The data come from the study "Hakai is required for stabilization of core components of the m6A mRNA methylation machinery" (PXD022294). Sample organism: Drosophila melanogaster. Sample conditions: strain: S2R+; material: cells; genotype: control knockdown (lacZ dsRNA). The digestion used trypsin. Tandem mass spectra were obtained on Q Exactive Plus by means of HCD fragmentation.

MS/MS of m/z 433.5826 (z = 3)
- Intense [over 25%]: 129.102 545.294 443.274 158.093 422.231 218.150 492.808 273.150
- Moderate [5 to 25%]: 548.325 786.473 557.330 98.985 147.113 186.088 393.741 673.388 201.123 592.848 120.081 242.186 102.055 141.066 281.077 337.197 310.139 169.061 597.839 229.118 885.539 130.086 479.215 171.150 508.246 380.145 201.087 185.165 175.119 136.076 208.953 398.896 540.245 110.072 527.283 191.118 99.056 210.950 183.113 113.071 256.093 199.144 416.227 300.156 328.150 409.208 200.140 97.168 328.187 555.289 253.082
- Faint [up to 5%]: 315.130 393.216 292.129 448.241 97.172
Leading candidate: NAEVVLKPTEAK, probability 99%
Molecular formula: C57H99N15O19
Calculated mass: 1297.7242 Da
Error: +1.4 ppm
Cleavages seen: 10 of 11
Source protein: Tripeptidyl-peptidase 2 (TppII, Q9V6K1)
Neutral mass: 1297.726 Da
Stretches of unproven order: T9-E10
Peak assignments: 102.055 [imm. E], 129.102 [y1-H2O], 130.086 [y1-NH3], 147.113 [y1], 158.093 [a2], 169.061 [b2-NH3], 171.150 [VV-CO internal], 186.088 [b2], 199.144 [VV internal], 200.140 [y2-H2O], 201.087 [AE internal], 201.123 [y2-NH3], 218.150 [y2], 229.118 [EV internal], 242.186 [LK internal], 273.150 [y5++], 300.156 [AEV internal], 310.139 [PTE-H2O internal], 315.130 [b3], 328.150 [PTE internal], 328.187 [EVV internal], 337.197 [y6++], 393.741 [y7++], 443.274 [y8++], 448.241 [y4], 492.808 [y9++], 527.283 [y5-H2O], 545.294 [y5], 548.325 [y10-H2O++], 557.330 [y10++], 592.848 [y11++], 673.388 [y6], 786.473 [y7], 885.539 [y8]